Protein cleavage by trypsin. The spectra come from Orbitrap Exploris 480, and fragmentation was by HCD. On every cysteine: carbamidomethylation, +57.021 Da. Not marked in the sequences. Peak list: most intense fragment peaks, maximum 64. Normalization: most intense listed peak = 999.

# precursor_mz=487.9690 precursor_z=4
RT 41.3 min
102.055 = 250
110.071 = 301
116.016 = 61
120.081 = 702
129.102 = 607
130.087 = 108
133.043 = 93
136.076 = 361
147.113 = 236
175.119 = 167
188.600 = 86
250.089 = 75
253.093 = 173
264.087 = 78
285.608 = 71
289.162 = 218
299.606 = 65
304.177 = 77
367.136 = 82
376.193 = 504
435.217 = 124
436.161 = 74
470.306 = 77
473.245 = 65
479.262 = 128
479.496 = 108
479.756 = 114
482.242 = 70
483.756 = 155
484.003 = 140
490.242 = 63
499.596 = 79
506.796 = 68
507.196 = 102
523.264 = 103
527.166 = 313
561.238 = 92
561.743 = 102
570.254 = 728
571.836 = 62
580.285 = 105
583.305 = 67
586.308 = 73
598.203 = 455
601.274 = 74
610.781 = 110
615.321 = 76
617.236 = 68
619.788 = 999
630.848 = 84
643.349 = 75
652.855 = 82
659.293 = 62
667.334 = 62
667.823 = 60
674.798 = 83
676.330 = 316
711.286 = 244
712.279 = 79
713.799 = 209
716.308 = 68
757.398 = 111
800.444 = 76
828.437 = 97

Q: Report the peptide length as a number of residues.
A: Number of residues: 17.

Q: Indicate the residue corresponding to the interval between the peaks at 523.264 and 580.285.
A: Spacing 57.021 -> glycine (G), residue mass 57.021.

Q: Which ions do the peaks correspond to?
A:
175.119 y1 +R
289.162 y3 +GG
376.193 y4 +S
188.600 y4++
523.264 y5 +F
580.285 y6 +G
490.242 y9++ +RNE
570.254 y10++ +C
619.788 y11++ +V
676.330 y12++ +L
253.093 b2 +DH
367.136 b3 +N
527.166 b4 +C
264.087 b4++
598.203 b5 +A
299.606 b5++
711.286 b6 +L
713.799 b12++
561.743 y10-NH3++
610.781 y11-H2O++
667.823 y12-NH3++
102.055 imm(E)
110.071 imm(H)
120.081 imm(F)
133.043 imm(C(cam))

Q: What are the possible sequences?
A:
1. DHNCALVCRNEGFSGGR, 99%

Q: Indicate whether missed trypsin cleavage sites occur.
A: After R9; 1 in total.